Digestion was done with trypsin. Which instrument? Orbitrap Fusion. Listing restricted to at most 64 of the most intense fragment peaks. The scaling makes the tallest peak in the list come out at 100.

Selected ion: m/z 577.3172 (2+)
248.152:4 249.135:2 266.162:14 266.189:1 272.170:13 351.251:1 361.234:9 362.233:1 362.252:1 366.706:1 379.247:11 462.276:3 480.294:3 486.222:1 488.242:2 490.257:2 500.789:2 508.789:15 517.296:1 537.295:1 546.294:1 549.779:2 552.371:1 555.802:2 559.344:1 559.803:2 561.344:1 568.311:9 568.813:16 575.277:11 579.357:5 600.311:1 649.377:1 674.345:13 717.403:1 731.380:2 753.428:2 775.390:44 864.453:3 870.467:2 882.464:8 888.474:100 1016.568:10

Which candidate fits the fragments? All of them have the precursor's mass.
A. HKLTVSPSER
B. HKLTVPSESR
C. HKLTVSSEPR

The peptide is HKLTVSSEPR (C). The counts of b and y ions that match are 12 for A, 11 for B and 15 for C.

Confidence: almost certain, 99%
Fragment assignments:
m/z 248.152: b_2-H2O
m/z 249.135: b_2-NH3
m/z 266.162: b_2
m/z 272.170: y_2
m/z 351.251: a_3
m/z 361.234: b_3-H2O
m/z 379.247: b_3
m/z 462.276: b_4-H2O
m/z 480.294: b_4
m/z 488.242: y_4
m/z 490.257: b_9++
m/z 508.789: y_9++
m/z 561.344: b_5-H2O
m/z 568.311: precursor-H2O++
m/z 568.813: precursor-NH3++
m/z 575.277: y_5
m/z 579.357: b_5
m/z 674.345: y_6
m/z 753.428: b_7
m/z 775.390: y_7
m/z 864.453: b_8-H2O
m/z 870.467: y_8-H2O
m/z 882.464: b_8
m/z 888.474: y_8
m/z 1016.568: y_9